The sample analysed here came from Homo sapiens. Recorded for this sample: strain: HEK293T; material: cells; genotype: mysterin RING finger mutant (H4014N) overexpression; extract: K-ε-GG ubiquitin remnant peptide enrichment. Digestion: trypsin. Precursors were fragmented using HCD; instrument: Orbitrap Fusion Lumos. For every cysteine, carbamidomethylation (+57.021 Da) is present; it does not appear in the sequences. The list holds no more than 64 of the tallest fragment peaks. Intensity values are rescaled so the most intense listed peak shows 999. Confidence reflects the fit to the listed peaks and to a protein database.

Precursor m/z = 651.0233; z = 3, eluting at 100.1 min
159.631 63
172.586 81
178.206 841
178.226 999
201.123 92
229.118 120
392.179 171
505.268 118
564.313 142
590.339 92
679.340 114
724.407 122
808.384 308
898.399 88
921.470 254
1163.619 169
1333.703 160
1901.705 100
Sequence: LDYILGLK[GG]IEDFLER [0.99]
Modified residues: a diglycine remnant of ubiquitin on K8 | Calculated monoisotopic mass: 1950.0462 Da | Error: +0.9 ppm | Bond coverage: 9 of 14 | Organism: Homo sapiens | Neutral mass: 1950.048 Da
Annotated peaks:
| m/z | ion |
|---|---|
| 808.384 | y6 |
| 921.470 | y7 |
| 392.179 | b3 |
| 1163.619 | y8 |
| 1333.703 | y10 |
| 564.313 | y4 |
| 229.118 | b2 |
| 505.268 | b4 |
| 679.340 | y5 |
| 201.123 | a2 |